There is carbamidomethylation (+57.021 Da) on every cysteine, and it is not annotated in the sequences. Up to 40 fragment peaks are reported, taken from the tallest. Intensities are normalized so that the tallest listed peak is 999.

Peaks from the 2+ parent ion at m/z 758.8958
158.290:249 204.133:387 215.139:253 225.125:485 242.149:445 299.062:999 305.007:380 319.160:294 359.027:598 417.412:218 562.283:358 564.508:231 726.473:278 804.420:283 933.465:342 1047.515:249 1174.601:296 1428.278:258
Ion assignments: 204.13 = y2; 319.16 = y3; 562.28 = y6; 804.42 = y8; 933.47 = y9; 1174.60 = y11; 242.15 = b2; 225.13 = b2-NH3; 215.14 = int(IT)
Leading candidate: LQTQLEEITAADGK, 99%
Molecular formula: C64H109N17O25; Theoretical neutral mass: 1515.7781 Da; Precursor mass error: -0.7 ppm; Matched intensity: 48%; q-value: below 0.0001; Precursor neutral mass: 1515.777 Da

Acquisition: Organism: Mycobacterium tuberculosis. Cleaved with trypsin. Instrument for these spectra: Q Exactive.